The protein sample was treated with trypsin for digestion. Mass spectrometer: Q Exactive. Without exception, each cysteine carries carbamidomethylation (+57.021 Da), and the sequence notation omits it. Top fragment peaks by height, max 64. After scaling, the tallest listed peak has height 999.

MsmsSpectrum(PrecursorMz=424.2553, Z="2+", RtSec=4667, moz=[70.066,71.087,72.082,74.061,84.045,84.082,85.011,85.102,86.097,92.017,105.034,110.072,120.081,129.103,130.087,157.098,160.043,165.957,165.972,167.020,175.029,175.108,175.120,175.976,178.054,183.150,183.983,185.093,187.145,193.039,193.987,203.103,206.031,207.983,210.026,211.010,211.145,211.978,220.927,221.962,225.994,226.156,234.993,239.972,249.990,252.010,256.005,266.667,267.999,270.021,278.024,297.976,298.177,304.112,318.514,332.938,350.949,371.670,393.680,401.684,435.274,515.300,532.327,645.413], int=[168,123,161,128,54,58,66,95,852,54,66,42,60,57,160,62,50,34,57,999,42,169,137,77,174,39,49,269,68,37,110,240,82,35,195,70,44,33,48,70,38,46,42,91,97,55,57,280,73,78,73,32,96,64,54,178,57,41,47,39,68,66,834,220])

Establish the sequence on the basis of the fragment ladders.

Taking the precursor at m/z 424.2553 with its charge of 2+, we get a neutral mass of 846.496 Da.

Beginning at water plus a proton (19.018), read the y ions from the C-terminus:
y1 175.120: +156.102 = R
y3 435.274: +260.154 = a gap consistent with F + L/I
y4 532.327: +97.053 = P
y5 645.413: +113.086 = L/I
Beyond the last y ion, up to the whole peptide (MH+): 202.09 = a gap consistent with A + M, or T + T

Together the steps give [202.09 Da]LP[260.154 Da]R, with each open stretch written as its mass. L = Leu or Ile.

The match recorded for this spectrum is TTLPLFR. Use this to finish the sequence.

TT accounts for the 202.09 gap (calc. 202.095).
LF accounts for the 260.154 gap (calc. 260.152).
The peptide's calculated mass is 846.496 Da.

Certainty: 98%
Assignments: 86.097 [L/I immonium], 532.327 [y4], 266.667 [y4++], 185.093 [b2-H2O], 203.103 [b2], 645.413 [y5], 175.108 [a2], 70.066 [P immonium], 175.120 [y1], 74.061 [a1], 298.177 [b3-H2O], 435.274 [y3], 515.300 [y4-NH3], 120.081 [F immonium], 211.145 [int. LP], 183.150 [int. LP-CO]